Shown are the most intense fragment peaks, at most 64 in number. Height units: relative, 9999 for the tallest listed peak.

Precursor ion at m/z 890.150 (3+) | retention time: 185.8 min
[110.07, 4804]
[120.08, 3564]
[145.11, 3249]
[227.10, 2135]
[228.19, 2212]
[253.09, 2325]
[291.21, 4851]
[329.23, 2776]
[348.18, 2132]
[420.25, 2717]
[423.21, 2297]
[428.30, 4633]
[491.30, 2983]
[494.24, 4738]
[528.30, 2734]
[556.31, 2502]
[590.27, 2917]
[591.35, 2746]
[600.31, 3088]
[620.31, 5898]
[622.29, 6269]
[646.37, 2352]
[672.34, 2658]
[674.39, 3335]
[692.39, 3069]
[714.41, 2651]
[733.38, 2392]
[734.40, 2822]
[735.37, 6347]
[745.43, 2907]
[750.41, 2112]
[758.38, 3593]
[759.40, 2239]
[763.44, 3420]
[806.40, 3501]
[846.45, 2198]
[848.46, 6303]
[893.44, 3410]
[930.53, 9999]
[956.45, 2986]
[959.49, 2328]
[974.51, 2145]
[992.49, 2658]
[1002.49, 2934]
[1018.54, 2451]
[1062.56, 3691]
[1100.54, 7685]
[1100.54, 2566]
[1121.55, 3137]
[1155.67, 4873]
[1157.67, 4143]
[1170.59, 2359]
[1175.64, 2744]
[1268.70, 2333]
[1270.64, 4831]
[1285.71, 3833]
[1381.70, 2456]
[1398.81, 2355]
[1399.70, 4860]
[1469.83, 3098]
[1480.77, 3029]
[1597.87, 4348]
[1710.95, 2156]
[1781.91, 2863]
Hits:
* [+144.1021]-AYDQLLHDVAIQNLPVLFAIDR [0.90]
PTMs: an iTRAQ 4-plex tag on the N-terminus | Calculated mass: 2667.4506 Da | Bonds covered: 10 of 21 | Taxon: Acidithiobacillus ferrooxidans | Order not fixed by the main ion series: A1-D3, H7-D8, N13-L14, P15-R22
Annotation:
[110.07, 4804] <H immonium>
[120.08, 3564] <F immonium>
[145.11, 3249] <intact tag>
[227.10, 2135] <none>
[228.19, 2212] <none>
[253.09, 2325] <none>
[291.21, 4851] <none>
[329.23, 2776] <none>
[348.18, 2132] <none>
[420.25, 2717] <none>
[423.21, 2297] <none>
[428.30, 4633] <none>
[491.30, 2983] <none>
[494.24, 4738] <b3>
[528.30, 2734] <none>
[556.31, 2502] <none>
[590.27, 2917] <none>
[591.35, 2746] <none>
[600.31, 3088] <b9²⁺>
[620.31, 5898] <none>
[622.29, 6269] <b4>
[646.37, 2352] <none>
[672.34, 2658] <none>
[674.39, 3335] <none>
[692.39, 3069] <b11²⁺>
[714.41, 2651] <none>
[733.38, 2392] <none>
[734.40, 2822] <none>
[735.37, 6347] <b5>
[745.43, 2907] <none>
[750.41, 2112] <none>
[758.38, 3593] <none>
[759.40, 2239] <none>
[763.44, 3420] <none>
[806.40, 3501] <none>
[846.45, 2198] <none>
[848.46, 6303] <b6>
[893.44, 3410] <none>
[930.53, 9999] <y8>
[956.45, 2986] <none>
[959.49, 2328] <none>
[974.51, 2145] <none>
[992.49, 2658] <none>
[1002.49, 2934] <none>
[1018.54, 2451] <none>
[1062.56, 3691] <none>
[1100.54, 7685] <none>
[1100.54, 2566] <b8>
[1121.55, 3137] <none>
[1155.67, 4873] <none>
[1157.67, 4143] <y10>
[1170.59, 2359] <none>
[1175.64, 2744] <none>
[1268.70, 2333] <y11-NH3>
[1270.64, 4831] <b10>
[1285.71, 3833] <y11>
[1381.70, 2456] <none>
[1398.81, 2355] <y12>
[1399.70, 4860] <none>
[1469.83, 3098] <y13>
[1480.77, 3029] <none>
[1597.87, 4348] <none>
[1710.95, 2156] <none>
[1781.91, 2863] <none>

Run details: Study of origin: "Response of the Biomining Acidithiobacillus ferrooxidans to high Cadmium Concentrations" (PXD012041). Sample origin: Acidithiobacillus ferrooxidans ATCC 53993. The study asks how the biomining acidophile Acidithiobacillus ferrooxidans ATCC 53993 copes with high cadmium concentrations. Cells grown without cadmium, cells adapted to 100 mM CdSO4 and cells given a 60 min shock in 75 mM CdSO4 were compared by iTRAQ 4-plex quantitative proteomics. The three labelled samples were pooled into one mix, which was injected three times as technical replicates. The sample: strain: ATCC 53993; material: cells; itraq mix: control (114), adapted to 100 mM CdSO4 (115), 60 min shock in 75 mM CdSO4 (116). Enzyme: trypsin. Tandem mass spectra were obtained on TripleTOF 5600.